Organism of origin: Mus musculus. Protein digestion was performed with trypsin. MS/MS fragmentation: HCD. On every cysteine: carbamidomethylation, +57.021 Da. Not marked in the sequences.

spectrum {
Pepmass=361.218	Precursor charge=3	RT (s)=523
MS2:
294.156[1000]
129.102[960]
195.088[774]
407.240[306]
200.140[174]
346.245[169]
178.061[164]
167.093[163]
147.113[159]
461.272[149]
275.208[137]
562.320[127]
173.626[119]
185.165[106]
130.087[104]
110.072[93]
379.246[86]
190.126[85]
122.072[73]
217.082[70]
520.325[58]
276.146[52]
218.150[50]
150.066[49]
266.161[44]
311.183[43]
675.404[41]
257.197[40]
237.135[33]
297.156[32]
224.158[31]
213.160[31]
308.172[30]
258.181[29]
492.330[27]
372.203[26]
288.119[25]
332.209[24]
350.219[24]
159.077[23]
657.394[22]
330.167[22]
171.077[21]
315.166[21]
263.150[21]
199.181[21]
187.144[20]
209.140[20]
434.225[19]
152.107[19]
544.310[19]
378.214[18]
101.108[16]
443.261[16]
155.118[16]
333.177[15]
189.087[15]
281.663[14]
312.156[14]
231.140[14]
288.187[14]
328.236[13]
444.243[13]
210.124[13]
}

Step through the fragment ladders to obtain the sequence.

The neutral mass of the precursor (m/z 361.218, 3+) is 1080.632 Da.

y series, read from the C-terminus, beginning at water plus a proton (19.018):
y1 147.113: +128.095 = K
y2 275.208: +128.095 = K
y3 346.245: +71.037 = A
y4 461.272: +115.027 = D
y5 562.320: +101.048 = T
y6 675.404: +113.084 = L/I
Remainder from the last y ion to MH+: 406.24 = a gap, left open

The b series is read from the N-terminus and starts from a proton (1.007):
b2 195.088: +194.081 = possibly G + H (order not shown)
b3 294.156: +99.068 = V
b4 407.240: +113.084 = L/I
b5 520.325: +113.085 = L/I

What the steps support is {194.081}VLLTDAKK; they leave the rest open. Mass does not tell L from I, so L stands for either.

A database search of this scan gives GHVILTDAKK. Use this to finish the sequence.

GH weighs 194.080, for the gap of 194.081.
The whole peptide comes to 1080.629 Da, against 1080.632 measured.

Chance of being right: 99%
Interpreted peaks:
* 101.108 = Imm-K
* 110.072 = Imm-H
* 129.102 = y1-H2O
* 130.087 = y1-NH3
* 147.113 = y1
* 167.093 = a2
* 173.626 = y3++
* 185.165 = VI-CO internal
* 189.087 = TD-CO internal
* 195.088 = b2
* 200.140 = AK internal
* 209.140 = HV-CO internal
* 213.160 = VI internal
* 217.082 = TD internal
* 231.140 = y4++
* 237.135 = HV internal
* 257.197 = y2-H2O
* 258.181 = y2-NH3
* 266.161 = a3
* 275.208 = y2
* 276.146 = b3-H2O
* 281.663 = y5++
* 288.119 = TDA internal
* 294.156 = b3
* 312.156 = LTD-H2O internal
* 315.166 = DAK internal
* 328.236 = y3-H2O
* 330.167 = LTD internal
* 346.245 = y3
* 350.219 = HVI internal
* 379.246 = a4
* 407.240 = b4
* 443.261 = y4-H2O
* 444.243 = y4-NH3
* 461.272 = y4
* 492.330 = a5
* 520.325 = b5
* 544.310 = y5-H2O
* 562.320 = y5
* 657.394 = y6-H2O
* 675.404 = y6